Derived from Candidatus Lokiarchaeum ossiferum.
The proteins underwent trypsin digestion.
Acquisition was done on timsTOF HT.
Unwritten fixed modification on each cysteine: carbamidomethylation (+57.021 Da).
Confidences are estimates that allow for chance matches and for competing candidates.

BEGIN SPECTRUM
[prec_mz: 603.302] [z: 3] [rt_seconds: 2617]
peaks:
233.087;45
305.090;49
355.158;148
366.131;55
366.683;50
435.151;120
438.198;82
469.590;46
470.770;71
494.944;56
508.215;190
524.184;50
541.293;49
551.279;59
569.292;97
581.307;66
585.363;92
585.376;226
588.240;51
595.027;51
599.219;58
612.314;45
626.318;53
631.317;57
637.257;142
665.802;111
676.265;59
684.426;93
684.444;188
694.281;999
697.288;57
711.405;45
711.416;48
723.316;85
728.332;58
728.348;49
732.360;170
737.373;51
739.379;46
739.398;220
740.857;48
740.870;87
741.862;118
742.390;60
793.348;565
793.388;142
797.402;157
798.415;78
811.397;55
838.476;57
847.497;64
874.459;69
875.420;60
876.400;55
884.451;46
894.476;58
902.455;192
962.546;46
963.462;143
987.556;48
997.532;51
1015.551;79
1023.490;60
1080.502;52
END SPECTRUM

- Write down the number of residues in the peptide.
  Length: 17 residues.

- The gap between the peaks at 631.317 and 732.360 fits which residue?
  Observed 101.043, residue mass 101.048, matched to threonine (T).

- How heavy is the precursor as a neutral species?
  The m/z less the proton mass (1.00728), all multiplied by 3, is 1806.884 Da.

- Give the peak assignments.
  508.215 (y_5), 637.257 (y_6 +E), 694.281 (y_7 +G), 793.348 (y_8 +V), 963.462 (y_10 +GI), 631.317 (b_5), 732.360 (b_6 +T), 902.455 (b_8 +LG), 1015.551 (b_9 +I), 676.265 (y_7-H2O), 884.451 (b_8-H2O), 997.532 (b_9-H2O), 874.459 (a_8), 305.090 (SGC internal), 355.158 (PEQ internal), 569.292 (PEQTL internal)

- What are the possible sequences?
  LYPEQTLGIVGESGCGK, probability 0.99

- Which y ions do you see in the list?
  y5, y6, y7, y8 and y10.

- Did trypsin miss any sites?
  None.